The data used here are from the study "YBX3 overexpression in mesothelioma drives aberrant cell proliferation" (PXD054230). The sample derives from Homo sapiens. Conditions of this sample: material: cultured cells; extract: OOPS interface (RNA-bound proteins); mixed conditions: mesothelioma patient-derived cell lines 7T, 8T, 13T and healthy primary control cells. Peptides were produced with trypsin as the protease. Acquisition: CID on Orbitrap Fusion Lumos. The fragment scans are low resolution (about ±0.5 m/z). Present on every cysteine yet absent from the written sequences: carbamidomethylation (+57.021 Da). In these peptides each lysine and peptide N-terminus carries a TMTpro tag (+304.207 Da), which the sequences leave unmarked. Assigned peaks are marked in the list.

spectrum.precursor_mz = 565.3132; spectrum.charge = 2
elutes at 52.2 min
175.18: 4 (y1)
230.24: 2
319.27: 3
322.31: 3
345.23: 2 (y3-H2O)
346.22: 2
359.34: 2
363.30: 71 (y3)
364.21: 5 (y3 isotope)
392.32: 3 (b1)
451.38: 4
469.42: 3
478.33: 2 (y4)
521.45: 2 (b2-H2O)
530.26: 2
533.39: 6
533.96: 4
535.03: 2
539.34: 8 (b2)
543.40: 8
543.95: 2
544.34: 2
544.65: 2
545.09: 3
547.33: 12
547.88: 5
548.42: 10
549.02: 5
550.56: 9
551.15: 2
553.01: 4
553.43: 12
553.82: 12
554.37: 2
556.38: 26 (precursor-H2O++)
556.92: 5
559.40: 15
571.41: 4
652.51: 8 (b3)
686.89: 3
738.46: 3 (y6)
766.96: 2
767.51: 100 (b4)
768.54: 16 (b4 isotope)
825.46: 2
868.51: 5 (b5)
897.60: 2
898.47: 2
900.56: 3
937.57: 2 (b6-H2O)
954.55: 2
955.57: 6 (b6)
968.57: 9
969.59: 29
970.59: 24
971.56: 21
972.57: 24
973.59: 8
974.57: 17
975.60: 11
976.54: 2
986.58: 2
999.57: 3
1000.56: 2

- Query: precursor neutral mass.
  It is 1128.612 Da, since (m/z − 1.00728) × 2 gives that value.

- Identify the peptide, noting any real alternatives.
  #1 SFIDTSR | secure

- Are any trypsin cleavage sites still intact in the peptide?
  No, none.

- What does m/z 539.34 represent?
  The m/z 539.34 peak is b2, meaning the first 2 residues (SF), charge 1+.

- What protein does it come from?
  Probable RNA-binding protein 19 (RBM19, Q9Y4C8), residues 65 to 71.